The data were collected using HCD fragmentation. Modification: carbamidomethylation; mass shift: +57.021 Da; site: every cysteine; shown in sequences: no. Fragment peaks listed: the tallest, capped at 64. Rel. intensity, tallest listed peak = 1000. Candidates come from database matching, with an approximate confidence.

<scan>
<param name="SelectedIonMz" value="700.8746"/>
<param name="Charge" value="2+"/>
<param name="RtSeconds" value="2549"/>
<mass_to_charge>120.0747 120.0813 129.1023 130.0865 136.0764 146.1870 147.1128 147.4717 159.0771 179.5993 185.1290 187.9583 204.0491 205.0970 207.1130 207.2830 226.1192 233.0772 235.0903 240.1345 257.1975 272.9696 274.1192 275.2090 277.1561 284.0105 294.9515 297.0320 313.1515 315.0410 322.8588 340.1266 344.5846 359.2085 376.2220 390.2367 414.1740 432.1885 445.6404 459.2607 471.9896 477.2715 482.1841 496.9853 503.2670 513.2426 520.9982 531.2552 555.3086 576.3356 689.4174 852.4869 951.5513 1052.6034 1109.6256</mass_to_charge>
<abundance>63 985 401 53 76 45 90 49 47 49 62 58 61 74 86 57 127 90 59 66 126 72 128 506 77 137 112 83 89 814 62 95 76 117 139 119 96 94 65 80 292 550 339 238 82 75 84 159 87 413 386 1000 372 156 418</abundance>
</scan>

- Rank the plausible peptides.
  1. GSFGTVYLVSDKK (confidence 99%)

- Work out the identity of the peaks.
  852.49 → y7+
120.08 → F immonium
477.27 → y4+
275.21 → y2+
1109.63 → y10+
576.34 → y5+
129.10 → y1-H2O+
689.42 → y6+
951.55 → y8+
531.26 → b6-H2O+
1052.60 → y9+
376.22 → VYL internal
274.12 → b3-H2O+
257.20 → y2-H2O+
390.24 → y3+
432.19 → b5-H2O+
147.11 → y1+
555.31 → y10++
459.26 → y4-H2O+
277.16 → YL internal
136.08 → Y immonium
205.10 → FG internal
130.09 → y1-NH3+
159.08 → GT internal

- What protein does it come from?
  Serine/threonine-protein kinase Nek11 (NEK11, Q8NG66), residues 38 to 50.

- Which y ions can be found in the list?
  y1, y2, y3, y4, y5, y6, y7, y8, y9 and y10.

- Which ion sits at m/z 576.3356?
  That peak, m/z 576.3356, is y5+: the last 5 residues (VSDKK), charge 1+.

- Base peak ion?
  Peak at m/z 852.4869, assigned y7+: the last 7 residues (YLVSDKK), charge 1+.